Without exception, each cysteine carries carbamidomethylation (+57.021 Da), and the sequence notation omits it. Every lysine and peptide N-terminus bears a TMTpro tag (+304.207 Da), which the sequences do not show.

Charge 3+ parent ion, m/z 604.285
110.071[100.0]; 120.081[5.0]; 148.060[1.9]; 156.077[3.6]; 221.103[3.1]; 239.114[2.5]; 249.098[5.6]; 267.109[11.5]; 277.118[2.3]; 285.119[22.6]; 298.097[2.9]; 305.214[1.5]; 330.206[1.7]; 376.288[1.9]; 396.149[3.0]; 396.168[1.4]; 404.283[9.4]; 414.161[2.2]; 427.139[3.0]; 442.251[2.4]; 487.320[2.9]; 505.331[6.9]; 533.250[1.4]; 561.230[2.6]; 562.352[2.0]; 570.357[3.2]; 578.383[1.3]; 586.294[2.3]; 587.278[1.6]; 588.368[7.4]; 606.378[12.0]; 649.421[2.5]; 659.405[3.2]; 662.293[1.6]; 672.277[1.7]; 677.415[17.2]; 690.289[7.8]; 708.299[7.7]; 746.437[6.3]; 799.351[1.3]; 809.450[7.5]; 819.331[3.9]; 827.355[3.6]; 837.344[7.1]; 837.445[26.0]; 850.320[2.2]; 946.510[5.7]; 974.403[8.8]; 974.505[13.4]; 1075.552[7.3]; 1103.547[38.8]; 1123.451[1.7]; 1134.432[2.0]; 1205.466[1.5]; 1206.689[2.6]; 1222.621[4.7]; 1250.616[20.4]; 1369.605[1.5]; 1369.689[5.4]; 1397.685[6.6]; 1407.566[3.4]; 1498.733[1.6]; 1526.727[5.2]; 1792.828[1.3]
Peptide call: VTTACHEFFEHE - 0.99
Elemental formula: C74[13C]7H116N18[15N]2O25S
Intensity explained: 88%
Measured neutral mass: 1809.833 Da
Matched peaks:
148.060 → y1
285.119 → y2
414.161 → y3
561.230 → y4
708.299 → y5
837.344 → y6
974.403 → y7
1134.432 → y8
1205.466 → y9
1407.566 → y11
404.283 → b1
505.331 → b2
606.378 → b3
677.415 → b4
837.445 → b5
974.505 → b6
1103.547 → b7
1250.616 → b8
1397.685 → b9
1526.727 → b10
267.109 → y2-H2O
396.149 → y3-H2O
690.289 → y5-H2O
819.331 → y6-H2O
487.320 → b2-H2O
588.368 → b3-H2O
659.405 → b4-H2O
376.288 → a1
578.383 → a3
649.421 → a4
809.450 → a5
946.510 → a6
1075.552 → a7
1222.621 → a8
1369.689 → a9
1498.733 → a10
277.118 → int(EF)
298.097 → int(CH)
427.139 → int(CHE)
110.071 → imm H
120.081 → imm F
305.214 → cleaved tag

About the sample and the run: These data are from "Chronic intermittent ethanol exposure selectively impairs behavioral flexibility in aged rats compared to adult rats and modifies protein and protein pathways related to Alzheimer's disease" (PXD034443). The sample originates from Rattus norvegicus. Sample conditions: material: hippocampus; time: aged (70 weeks old at start); tmt mix: ethanol gavage and water gavage rats; fraction: 15. Digestion: trypsin. Instrument = Q Exactive HF.